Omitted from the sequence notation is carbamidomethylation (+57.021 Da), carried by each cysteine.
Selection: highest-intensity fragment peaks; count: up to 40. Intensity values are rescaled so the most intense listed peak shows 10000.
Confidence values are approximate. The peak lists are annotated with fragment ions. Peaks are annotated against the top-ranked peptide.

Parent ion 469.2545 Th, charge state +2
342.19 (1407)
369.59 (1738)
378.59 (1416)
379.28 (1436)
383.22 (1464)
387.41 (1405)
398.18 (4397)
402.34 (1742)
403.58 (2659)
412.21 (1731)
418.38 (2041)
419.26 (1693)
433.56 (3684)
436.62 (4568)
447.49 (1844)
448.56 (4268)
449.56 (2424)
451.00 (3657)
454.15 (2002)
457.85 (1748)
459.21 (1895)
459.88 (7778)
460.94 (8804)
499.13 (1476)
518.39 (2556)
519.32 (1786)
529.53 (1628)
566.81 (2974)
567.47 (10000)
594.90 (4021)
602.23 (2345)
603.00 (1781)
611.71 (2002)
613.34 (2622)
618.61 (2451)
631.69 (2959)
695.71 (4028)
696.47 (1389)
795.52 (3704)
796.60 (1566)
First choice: no confident match
Precursor neutral mass: 936.494 Da

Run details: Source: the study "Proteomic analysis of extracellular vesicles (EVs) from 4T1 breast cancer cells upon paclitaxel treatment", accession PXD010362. Organism: Mus musculus. Sample conditions: strain: 4T1; material: extracellular vesicles; treatment: vehicle (cremophor); time: 72 h; medium: EV-depleted medium with 5% FBS. MS/MS acquired on LTQ Orbitrap Elite. Expect fragment mass errors of up to 0.5 m/z.